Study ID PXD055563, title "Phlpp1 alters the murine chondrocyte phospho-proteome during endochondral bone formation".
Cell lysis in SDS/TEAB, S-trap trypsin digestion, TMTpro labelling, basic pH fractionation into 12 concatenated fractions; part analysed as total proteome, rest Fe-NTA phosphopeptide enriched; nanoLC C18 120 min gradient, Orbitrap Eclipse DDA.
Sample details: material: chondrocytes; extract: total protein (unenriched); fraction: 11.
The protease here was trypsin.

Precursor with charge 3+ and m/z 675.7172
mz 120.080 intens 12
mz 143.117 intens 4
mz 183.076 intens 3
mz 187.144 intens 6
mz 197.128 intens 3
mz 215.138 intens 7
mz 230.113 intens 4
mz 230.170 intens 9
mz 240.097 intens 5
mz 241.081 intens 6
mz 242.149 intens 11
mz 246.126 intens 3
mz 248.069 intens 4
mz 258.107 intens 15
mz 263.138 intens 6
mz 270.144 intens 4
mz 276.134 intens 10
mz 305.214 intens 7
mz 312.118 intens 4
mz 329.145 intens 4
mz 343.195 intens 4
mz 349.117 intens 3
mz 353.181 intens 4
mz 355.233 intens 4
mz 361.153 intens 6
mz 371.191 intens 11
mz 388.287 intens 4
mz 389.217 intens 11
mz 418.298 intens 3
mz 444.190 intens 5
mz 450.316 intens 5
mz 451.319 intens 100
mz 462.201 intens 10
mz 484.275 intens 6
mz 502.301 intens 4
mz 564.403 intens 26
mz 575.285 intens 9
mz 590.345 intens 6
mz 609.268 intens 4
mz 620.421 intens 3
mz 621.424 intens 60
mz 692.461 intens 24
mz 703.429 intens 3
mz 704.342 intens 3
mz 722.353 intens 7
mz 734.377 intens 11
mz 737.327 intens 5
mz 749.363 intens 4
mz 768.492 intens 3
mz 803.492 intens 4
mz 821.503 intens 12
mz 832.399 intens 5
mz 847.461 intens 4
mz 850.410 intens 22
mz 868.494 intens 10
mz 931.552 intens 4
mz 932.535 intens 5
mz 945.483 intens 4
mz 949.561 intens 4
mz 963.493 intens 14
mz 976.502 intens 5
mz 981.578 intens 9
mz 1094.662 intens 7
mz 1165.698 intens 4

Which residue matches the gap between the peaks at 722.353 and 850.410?
Gap: 128.057 | Match: glutamine (Q) | Residue mass: 128.059

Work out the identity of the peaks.
y1 = 451.319, y3 = 621.424, y2 = 564.403, y4 = 692.461, b7 = 850.410, int QE = 258.107, b8 = 963.493, y5 = 821.503, immonium F = 120.080, int IFQ = 389.217, int QL = 242.149, int LQE = 371.191, b4 = 462.201, int FQ = 276.134, b5 = 575.285, whole tag = 305.214, b2 = 215.138, b6 = 722.353, int SC[Carbamidomethyl]I = 361.153, int LLQE = 484.275, a2 = 187.144, int QE-H2O = 240.097, b7-H2O = 832.399, b4-H2O = 444.190, y6-NH3 = 932.535, int SC[Carbamidomethyl] = 248.069, y6 = 949.561, int IFQL = 502.301, int QLL = 355.233, y5-H2O = 803.492, y6-H2O = 931.552, int LQE-H2O = 353.181, b8-H2O = 945.483, int QE-CO = 230.113, int QEA = 329.145, b2-H2O = 197.128, int TSC[Carbamidomethyl] = 349.117, b6-H2O = 704.342

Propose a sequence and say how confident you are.
ITSC[Carbamidomethyl]IFQLLQEAGIK[TMTpro] [very high]

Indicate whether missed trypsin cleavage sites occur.
No site was missed.